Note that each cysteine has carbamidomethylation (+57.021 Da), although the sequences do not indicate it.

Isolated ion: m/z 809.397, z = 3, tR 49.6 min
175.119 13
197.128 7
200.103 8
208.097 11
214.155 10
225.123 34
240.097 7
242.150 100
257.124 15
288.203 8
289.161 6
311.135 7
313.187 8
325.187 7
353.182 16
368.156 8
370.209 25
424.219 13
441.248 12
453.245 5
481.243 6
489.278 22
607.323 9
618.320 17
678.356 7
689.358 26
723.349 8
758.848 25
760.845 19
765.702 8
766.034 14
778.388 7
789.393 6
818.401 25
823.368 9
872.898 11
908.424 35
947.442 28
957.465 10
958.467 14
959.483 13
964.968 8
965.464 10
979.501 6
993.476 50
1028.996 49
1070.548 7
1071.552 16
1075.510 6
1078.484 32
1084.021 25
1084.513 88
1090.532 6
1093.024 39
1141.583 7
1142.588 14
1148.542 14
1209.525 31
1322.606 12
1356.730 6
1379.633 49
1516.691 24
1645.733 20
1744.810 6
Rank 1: LQQAGIAVEHGLMMEEAESLNR
Estimated confidence: 99%
Mods: none; Chemical formula: C101H168N30O35S2; Monoisotopic mass: 2425.1730 Da; Bond coverage: 19 of 21; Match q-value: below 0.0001; Protein: Riboflavin biosynthesis protein RibD (ribD, A0A6L9JQX8); Observed mass: 2425.169 Da
Peak assignments: 242.150: b2+; 1084.513: y20-NH3++; 993.476: y18++; 1028.996: y19++; 1379.633: y12+; 1093.024: y20++; 908.424: y16++; 225.123: b2-NH3+; 1078.484: y9+; 1209.525: y10+; 947.442: y8+; 689.358: y6+; 818.401: y7+; 758.848: y13++; 370.209: b3+; 1084.021: y20-H2O++; 1516.691: y13+; 489.278: y4+; 1645.733: y14+; 618.320: y5+; 353.182: b3-NH3+; 257.124: QQ internal; 1148.542: y21-NH3++; 175.119: y1+; 424.219: b4-NH3+; 441.248: b4+; 1322.606: y11+; 872.898: y15++; 965.464: y17++ M+1; 214.155: a2+; 823.368: y14++; 200.103: QA internal; 964.968: y17++; 313.187: AGIA internal; 481.243: b5-NH3+; 289.161: y2+; 1744.810: y15+

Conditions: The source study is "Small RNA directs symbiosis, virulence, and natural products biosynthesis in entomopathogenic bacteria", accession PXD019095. The biological material was derived from Photorhabdus laumondii. Digestion: trypsin. Acquired on Q Exactive.